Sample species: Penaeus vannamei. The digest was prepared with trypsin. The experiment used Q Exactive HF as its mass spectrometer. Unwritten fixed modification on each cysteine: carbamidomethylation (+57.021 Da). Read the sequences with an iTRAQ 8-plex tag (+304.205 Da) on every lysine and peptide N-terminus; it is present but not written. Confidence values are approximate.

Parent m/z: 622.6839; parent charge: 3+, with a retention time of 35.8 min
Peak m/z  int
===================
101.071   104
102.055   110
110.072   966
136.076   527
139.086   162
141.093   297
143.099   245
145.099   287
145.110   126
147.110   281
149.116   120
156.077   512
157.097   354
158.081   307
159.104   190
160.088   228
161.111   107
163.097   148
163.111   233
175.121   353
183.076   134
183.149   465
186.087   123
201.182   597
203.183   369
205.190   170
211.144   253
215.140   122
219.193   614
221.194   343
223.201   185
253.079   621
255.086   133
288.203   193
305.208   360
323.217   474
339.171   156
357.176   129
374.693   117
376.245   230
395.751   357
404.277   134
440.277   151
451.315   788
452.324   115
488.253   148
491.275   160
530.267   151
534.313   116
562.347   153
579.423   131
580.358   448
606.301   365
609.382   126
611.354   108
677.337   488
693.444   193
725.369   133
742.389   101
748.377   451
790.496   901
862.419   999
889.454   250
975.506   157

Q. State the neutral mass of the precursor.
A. First m/z − 1.00728, then × 3: 1865.030 Da.

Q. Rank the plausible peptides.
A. ADDAANLTPLEK 0.99

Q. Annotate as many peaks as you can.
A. 862.42 -> b6, 790.50 -> y4, 451.32 -> y1, 677.34 -> b4, 748.38 -> b5, 580.36 -> y2, 606.30 -> b3, 395.75 -> y4^2, 376.25 -> b1, 693.44 -> y3, 491.28 -> b2, 975.51 -> b7, 562.35 -> y2-18, 102.06 -> Imm-E

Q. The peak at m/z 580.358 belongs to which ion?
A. mz=580.358; ion=y2; description=the last 2 residues (EK), charge 1+

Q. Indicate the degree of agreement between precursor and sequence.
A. A theoretical m/z of 622.6858 puts the error at -3.0 ppm.

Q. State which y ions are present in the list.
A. y1, y2, y3 and y4.

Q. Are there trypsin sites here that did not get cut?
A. Missed cleavages: none.